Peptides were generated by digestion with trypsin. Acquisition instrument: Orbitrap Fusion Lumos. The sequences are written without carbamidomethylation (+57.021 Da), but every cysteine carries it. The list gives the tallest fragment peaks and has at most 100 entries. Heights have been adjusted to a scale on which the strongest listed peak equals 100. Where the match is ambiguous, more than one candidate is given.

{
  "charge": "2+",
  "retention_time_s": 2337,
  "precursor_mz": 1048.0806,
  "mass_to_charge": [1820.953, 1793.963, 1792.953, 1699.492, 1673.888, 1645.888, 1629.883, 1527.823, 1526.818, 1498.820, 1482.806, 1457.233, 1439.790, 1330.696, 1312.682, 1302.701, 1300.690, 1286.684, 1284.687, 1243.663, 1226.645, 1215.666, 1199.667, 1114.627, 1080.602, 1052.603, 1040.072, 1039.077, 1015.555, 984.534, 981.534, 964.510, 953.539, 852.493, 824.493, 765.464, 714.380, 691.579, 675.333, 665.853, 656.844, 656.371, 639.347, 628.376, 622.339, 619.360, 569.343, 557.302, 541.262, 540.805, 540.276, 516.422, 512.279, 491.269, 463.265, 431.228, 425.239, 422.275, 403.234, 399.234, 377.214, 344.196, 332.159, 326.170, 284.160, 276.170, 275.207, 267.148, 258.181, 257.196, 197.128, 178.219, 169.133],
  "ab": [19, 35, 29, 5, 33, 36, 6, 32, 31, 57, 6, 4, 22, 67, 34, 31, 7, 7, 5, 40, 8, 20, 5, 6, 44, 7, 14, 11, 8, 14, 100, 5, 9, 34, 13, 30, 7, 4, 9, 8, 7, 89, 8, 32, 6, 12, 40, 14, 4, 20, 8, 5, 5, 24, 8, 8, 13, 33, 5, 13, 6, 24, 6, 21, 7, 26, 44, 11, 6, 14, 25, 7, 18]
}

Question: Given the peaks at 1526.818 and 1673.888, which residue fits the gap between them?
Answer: The separation is 147.070, consistent with phenylalanine (F) at residue mass 147.068.

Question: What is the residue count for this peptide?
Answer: Length: 18 residues.

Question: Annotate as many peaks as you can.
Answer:
| m/z | ion |
|---|---|
| 169.133 | int VP-28 |
| 197.128 | int VP |
| 257.196 | y2-18 |
| 258.181 | y2-17 |
| 275.207 | y2 |
| 276.170 | int FK |
| 284.160 | int SPV |
| 326.170 | int PVE |
| 344.196 | int PVF |
| 399.234 | b3 |
| 422.275 | y3 |
| 425.239 | int VPVE |
| 431.228 | int SPVF |
| 491.269 | b9^2 |
| 540.276 | b5-17 |
| 540.805 | b10^2 |
| 557.302 | b5 |
| 569.343 | y4 |
| 619.360 | int PVFFK |
| 622.339 | b11^2 |
| 628.376 | a6 |
| 639.347 | b6-17 |
| 656.371 | b6 |
| 656.844 | b12-18^2 |
| 665.853 | b12^2 |
| 675.333 | int PVEVYS |
| 714.380 | b13^2 |
| 765.464 | y6 |
| 824.493 | a8 |
| 852.493 | b8 |
| 953.539 | a9 |
| 964.510 | b9-17 |
| 981.534 | b9 |
| 1015.555 | y8 |
| 1039.077 | prec-18^2 |
| 1052.603 | a10 |
| 1080.602 | b10 |
| 1114.627 | y9 |
| 1215.666 | a11 |
| 1226.645 | b11-17 |
| 1243.663 | b11 |
| 1302.701 | a12 |
| 1312.682 | b12-18 |
| 1330.696 | b12 |
| 1439.790 | y12 |
| 1498.820 | a14 |
| 1526.818 | b14 |
| 1527.823 | b14 M+1 |
| 1645.888 | a15 |
| 1673.888 | b15 |
| 1792.953 | a16 |
| 1793.963 | a16 M+1 |
| 1820.953 | b16 |

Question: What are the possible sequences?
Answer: RLESAVPVEVYSPVFFKK [very strong, 99%]

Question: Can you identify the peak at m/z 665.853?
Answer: The peak at m/z 665.853 is assigned to b12^2, which represents the first 12 residues (RLESAVPVEVYS), charge 2+.